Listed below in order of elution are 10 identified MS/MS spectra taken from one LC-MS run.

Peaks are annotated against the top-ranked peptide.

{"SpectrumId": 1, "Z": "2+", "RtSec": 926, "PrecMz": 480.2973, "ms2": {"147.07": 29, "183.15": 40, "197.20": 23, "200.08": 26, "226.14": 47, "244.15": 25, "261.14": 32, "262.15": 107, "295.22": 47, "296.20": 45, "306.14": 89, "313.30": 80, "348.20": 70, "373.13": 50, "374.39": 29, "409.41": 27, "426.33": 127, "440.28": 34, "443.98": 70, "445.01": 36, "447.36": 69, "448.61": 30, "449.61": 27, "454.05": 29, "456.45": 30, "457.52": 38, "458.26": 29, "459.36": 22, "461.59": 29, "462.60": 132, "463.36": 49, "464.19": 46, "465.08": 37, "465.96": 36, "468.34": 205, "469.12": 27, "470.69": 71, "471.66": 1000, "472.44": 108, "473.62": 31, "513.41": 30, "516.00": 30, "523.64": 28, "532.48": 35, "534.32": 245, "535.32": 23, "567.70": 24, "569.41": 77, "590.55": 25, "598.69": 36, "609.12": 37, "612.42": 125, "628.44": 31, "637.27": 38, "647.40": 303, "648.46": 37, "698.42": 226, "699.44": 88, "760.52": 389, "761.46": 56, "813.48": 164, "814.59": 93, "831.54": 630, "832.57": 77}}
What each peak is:
147.07 y1
261.14 y2
348.20 y3
447.36 y4
534.32 y5
647.40 y6
760.52 y7
831.54 y8
200.08 b2
313.30 b3
426.33 b4
513.41 b5
612.42 b6
813.48 b8
244.15 y2-NH3
183.15 b2-NH3
295.22 b3-H2O
409.41 b4-NH3
471.66 p-H2O++
535.32 y5 13C
648.46 y6 13C
761.46 y7 13C
814.59 b8 13C
832.57 y8 13C
Assignment: KAILSVSNK (99%)
Formula: C42H78N12O13
Cleavages seen: 8 of 8
Organism: Staphylococcus aureus

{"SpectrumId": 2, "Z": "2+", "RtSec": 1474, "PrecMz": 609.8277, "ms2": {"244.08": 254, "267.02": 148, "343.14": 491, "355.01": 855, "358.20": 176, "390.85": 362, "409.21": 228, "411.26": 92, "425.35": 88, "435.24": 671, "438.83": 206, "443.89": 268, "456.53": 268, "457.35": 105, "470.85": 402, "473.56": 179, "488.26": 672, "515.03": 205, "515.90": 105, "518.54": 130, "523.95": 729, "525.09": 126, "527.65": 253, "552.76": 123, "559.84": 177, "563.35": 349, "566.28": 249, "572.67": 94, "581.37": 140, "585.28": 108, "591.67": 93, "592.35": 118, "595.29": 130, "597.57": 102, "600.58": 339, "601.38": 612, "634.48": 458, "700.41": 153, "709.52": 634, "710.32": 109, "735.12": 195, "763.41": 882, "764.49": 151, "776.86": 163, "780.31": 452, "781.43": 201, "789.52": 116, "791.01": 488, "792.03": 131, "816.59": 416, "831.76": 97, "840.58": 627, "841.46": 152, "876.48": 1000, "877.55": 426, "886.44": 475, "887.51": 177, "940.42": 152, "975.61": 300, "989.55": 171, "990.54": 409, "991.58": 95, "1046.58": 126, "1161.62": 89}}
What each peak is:
435.24 y3
563.35 y4
634.48 y5
763.41 y6
876.48 y7
438.83 y7++
975.61 y8
488.26 y8++
244.08 b2
343.14 b3
585.28 b5
600.58 p-H2O++
764.49 y6 13C
877.55 y7 13C
Assignment: NEVIEAKPYR (99%)
Formula: C54H87N15O17
Cleavages seen: 6 of 9
Organism: Staphylococcus aureus

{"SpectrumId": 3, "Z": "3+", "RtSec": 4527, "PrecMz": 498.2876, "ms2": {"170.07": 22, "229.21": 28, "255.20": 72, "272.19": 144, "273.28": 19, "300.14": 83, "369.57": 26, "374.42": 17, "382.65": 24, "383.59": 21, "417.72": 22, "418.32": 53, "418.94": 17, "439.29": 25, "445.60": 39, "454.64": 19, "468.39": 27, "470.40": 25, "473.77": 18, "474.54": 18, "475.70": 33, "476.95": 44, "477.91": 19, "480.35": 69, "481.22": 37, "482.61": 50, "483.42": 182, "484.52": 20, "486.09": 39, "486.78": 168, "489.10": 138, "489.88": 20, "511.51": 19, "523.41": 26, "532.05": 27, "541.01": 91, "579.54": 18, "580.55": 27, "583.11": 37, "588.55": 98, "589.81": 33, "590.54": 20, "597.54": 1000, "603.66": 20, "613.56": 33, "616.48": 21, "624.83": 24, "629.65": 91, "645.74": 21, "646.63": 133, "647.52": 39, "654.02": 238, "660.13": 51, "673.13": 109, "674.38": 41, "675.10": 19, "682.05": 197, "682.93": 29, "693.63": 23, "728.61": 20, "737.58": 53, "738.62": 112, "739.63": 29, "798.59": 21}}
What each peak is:
523.41 y4
483.42 y8++
541.01 y9++
597.54 y10++
654.02 y11++
300.14 b2
588.55 y10-H2O++
272.19 a2
Assignment: WIIDTVNKFTKK (99%)
Formula: C71H113N17O18
Cleavages seen: 5 of 11

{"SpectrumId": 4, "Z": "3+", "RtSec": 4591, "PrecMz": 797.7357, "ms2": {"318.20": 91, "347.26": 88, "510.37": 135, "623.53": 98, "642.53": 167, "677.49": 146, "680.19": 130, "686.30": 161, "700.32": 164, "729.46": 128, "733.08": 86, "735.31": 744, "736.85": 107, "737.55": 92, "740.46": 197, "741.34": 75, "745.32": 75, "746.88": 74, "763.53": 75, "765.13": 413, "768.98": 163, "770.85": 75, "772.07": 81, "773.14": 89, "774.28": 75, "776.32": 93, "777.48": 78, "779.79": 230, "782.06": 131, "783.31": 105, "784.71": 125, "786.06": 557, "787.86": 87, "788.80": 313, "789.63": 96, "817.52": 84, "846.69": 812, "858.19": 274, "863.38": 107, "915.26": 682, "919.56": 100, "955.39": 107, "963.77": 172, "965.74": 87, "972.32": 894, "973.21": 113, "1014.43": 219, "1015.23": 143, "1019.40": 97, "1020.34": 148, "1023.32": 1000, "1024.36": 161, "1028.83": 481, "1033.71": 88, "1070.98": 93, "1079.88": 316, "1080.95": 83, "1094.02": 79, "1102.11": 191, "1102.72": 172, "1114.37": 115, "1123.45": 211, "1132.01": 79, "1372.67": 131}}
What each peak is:
347.26 y3
677.49 y6
919.56 y8
1033.71 y9
1372.67 y12
765.13 y13++
846.69 y14++
915.26 y15++
972.32 y16++
1028.83 y17++
1102.11 y18++
735.31 y18+++
768.98 y19+++
700.32 b6
863.38 b7
1019.40 b8
623.53 b10++
736.85 b12++
858.19 b14++
965.74 b16++
1023.32 b17++
1079.88 b18++
1123.45 b19++
318.20 b3-H2O
510.37 b8++ or y13+++
680.19 b11++ or y17-H2O+++
Assignment: STFLNHYRPELNLETNDISK (99%)
Formula: C105H163N29O35
Cleavages seen: 16 of 19
Organism: Staphylococcus aureus

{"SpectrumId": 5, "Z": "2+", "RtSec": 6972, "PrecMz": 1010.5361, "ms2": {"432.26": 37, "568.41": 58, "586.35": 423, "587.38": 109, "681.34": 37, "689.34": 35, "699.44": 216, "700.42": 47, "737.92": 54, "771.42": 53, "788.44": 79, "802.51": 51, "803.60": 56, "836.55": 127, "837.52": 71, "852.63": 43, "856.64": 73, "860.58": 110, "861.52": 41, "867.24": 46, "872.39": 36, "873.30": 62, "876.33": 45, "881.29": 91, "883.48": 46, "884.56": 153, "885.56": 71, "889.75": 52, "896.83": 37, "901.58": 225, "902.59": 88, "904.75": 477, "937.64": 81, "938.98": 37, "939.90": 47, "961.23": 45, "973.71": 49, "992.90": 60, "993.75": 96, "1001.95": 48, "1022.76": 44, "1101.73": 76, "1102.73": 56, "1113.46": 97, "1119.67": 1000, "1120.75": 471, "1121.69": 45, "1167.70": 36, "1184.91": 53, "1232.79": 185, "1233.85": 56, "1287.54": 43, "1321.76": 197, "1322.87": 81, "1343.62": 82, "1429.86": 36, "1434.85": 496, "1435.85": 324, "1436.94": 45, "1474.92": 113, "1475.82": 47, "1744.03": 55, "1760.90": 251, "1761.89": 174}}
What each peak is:
586.35 y5
699.44 y6
836.55 y7
1022.76 y8
1119.67 y9
1232.79 y10
1474.92 y12
737.92 y12++
802.51 y13++
904.75 y15++
961.23 y16++
788.44 b7
901.58 b8
1321.76 b11
1434.85 b12
1760.90 b15
881.29 b15++
937.64 b16++
568.41 y5-H2O
1101.73 y9-H2O
771.42 b7-NH3
883.48 b8-H2O
884.56 b8-NH3
1167.70 b10-NH3
1744.03 b15-NH3
587.38 y5 13C
700.42 y6 13C
837.52 y7 13C
885.56 b8-NH3 13C
902.59 b8 13C
1120.75 y9 13C
1233.85 y10 13C
1322.87 b11 13C
1435.85 b12 13C
1475.82 y12 13C
1761.89 b15 13C
Assignment: VIGFENQLPWHLPNDLK (99%)
Formula: C95H142N24O25
Cleavages seen: 12 of 16

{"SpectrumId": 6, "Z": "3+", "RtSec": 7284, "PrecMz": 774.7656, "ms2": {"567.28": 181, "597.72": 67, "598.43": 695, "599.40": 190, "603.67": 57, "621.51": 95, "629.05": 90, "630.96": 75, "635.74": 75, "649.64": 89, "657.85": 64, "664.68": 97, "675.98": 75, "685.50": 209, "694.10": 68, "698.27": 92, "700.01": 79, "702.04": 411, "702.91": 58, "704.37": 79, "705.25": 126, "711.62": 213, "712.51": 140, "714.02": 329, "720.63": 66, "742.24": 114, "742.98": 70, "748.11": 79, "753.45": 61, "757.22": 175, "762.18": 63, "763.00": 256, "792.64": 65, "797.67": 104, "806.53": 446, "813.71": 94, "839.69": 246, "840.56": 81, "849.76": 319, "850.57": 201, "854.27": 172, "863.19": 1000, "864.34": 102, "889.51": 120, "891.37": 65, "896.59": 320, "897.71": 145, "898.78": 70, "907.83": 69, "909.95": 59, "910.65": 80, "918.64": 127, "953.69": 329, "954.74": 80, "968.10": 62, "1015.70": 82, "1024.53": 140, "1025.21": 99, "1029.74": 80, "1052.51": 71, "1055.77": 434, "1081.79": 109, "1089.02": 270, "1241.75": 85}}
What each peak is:
598.43 y5
711.62 y6
839.69 y8
896.59 y9
953.69 y10
1081.79 y12
910.65 y18++
1241.75 b10
621.51 b10++
685.50 b12++
714.02 b13++
806.53 b16++
863.19 b17++
968.10 b19++
1089.02 b21++
797.67 b16-H2O++
599.40 y5 13C
840.56 y8 13C
897.71 y9 13C
954.74 y10 13C
Assignment: FKQVTDYVFIGAGGGAIPLLQK (99%)
Formula: C110H172N26O29
Cleavages seen: 9 of 21
Organism: Staphylococcus aureus

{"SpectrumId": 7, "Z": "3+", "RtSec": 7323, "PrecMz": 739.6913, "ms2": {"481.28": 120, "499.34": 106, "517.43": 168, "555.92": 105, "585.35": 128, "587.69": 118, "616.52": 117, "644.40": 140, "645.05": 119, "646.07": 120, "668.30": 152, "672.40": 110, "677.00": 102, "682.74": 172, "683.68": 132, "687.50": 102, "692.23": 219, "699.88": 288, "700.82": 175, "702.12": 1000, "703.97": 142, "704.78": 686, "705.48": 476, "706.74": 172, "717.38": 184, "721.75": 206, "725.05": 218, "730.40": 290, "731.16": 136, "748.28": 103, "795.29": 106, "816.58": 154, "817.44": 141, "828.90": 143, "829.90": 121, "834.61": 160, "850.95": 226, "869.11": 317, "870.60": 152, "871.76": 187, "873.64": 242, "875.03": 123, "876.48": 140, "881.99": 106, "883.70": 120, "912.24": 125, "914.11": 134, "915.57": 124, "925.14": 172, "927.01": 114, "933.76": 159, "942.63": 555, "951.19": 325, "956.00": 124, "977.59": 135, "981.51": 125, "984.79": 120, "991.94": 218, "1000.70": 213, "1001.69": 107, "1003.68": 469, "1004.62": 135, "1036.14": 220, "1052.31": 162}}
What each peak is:
517.43 y5
616.52 y6
873.64 y8
668.30 y12++
869.11 y16++
942.63 y17++
481.28 b4
795.29 b7
981.51 b9
555.92 b10++
850.95 b15++
915.57 b16++
951.19 b17++
1000.70 b18++
1036.14 b19++
Assignment: SFVFGPC[+57.0215]SVESFEQVEAVAK (90%)
Formula: C100H149N23O32S
Cleavages seen: 13 of 19
Organism: Staphylococcus aureus

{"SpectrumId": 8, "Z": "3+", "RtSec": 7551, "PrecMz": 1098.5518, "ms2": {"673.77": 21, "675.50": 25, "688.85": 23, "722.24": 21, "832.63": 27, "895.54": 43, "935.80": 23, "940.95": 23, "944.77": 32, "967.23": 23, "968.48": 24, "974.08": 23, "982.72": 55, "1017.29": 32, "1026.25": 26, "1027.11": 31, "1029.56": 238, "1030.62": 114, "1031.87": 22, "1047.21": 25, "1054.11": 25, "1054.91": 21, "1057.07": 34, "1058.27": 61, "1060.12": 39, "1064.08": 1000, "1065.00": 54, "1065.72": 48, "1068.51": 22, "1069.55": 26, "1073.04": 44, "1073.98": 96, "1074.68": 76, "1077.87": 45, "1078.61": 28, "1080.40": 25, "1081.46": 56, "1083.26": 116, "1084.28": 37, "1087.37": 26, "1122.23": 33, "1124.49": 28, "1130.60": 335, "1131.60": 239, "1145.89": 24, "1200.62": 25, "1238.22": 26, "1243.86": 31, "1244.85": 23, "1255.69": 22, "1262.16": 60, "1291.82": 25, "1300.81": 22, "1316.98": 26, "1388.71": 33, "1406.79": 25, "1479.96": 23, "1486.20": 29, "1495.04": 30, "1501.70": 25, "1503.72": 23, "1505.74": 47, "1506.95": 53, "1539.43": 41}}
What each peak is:
675.50 y7
1029.56 y10
1130.60 y11
1501.70 y15
1406.79 b13
1505.74 b14
1388.71 b13-H2O
1073.98 b20-NH3++ or b20-H2O++
1030.62 y10 13C
1131.60 y11 13C
Assignment: VGQSSDFDKLTLDVWTNGSITPQESVSLAAK (90%)
Formula: C144H229N37O51
Cleavages seen: 6 of 30
Organism: Staphylococcus aureus

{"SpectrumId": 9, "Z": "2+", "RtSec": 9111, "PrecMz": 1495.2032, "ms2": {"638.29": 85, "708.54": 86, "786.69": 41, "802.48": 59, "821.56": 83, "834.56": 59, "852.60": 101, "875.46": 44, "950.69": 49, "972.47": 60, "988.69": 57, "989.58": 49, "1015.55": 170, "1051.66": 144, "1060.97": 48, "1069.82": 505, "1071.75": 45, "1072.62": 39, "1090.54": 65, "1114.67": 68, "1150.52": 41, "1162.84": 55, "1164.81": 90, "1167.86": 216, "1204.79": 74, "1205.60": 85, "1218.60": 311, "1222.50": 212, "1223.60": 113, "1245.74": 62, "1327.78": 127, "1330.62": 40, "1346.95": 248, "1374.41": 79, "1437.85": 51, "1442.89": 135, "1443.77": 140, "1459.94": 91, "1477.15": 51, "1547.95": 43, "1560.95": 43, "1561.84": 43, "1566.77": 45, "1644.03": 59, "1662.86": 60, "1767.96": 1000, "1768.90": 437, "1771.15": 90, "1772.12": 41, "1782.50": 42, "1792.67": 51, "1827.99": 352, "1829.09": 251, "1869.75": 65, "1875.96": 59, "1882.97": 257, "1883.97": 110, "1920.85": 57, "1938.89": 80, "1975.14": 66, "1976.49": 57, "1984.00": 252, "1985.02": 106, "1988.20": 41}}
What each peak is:
708.54 y6
821.56 y7
950.69 y8
1051.66 y9
1164.81 y10
1327.78 y11
1442.89 y12
1767.96 y15
1882.97 y16
1984.00 y17
1330.62 y23++
1222.50 b11
1662.86 b15
1938.89 b17
802.48 b7-H2O
1090.54 b10-NH3
1205.60 b11-NH3
1920.85 b17-H2O
1223.60 b11 13C
1443.77 y12 13C
1768.90 y15 13C
1883.97 y16 13C
1985.02 y17 13C
Assignment: NNTLETFDATDPEVDYITEIGDYLLK (90%)
Formula: C133H201N29O49
Cleavages seen: 11 of 25
Organism: Staphylococcus aureus

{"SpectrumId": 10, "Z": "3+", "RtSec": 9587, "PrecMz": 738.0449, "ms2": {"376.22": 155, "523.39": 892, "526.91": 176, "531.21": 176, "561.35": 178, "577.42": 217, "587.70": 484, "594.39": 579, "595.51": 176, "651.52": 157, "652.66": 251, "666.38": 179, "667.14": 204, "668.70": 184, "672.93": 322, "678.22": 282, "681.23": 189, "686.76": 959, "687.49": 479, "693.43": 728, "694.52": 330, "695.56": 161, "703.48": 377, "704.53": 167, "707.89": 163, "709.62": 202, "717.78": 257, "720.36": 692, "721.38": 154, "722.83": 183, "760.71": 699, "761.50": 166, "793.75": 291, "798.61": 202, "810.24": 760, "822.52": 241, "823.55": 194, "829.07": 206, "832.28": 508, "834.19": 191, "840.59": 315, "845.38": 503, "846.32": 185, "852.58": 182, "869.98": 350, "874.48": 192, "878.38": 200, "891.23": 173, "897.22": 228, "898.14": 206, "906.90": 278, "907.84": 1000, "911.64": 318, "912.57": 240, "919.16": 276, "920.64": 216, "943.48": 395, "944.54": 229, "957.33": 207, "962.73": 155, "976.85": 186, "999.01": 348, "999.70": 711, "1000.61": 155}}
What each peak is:
376.22 y3
523.39 y4
594.39 y5
693.43 y6
840.59 y7
911.64 y8
976.85 y18++
874.48 b8
587.70 b11++
651.52 b12++
686.76 b13++
760.71 b14++
810.24 b15++
845.38 b16++
919.16 b17++
962.73 b18++
577.42 y5-NH3
822.52 y7-H2O
595.51 y5 13C
694.52 y6 13C
Assignment: FLASLNLDNNAQAFVAFSNR (90%)
Formula: C99H150N28O30
Cleavages seen: 10 of 19
Organism: Staphylococcus aureus

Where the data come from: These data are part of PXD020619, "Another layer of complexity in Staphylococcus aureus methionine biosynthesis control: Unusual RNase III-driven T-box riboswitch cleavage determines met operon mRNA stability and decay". The sample analysed here came from Staphylococcus aureus subsp. aureus str. Newman. Conditions of this sample: strain: Newman; material: cells; medium: chemically defined medium without methionine; treatment: methionine addition after methionine deprivation; dose: 10 mM methionine; time: 240 min after methionine addition; method: Orbitrap Elite, label-free. Digestion of the proteins employed trypsin. Note that fragmentation was by CID. Expect fragment mass errors of up to 0.5 m/z.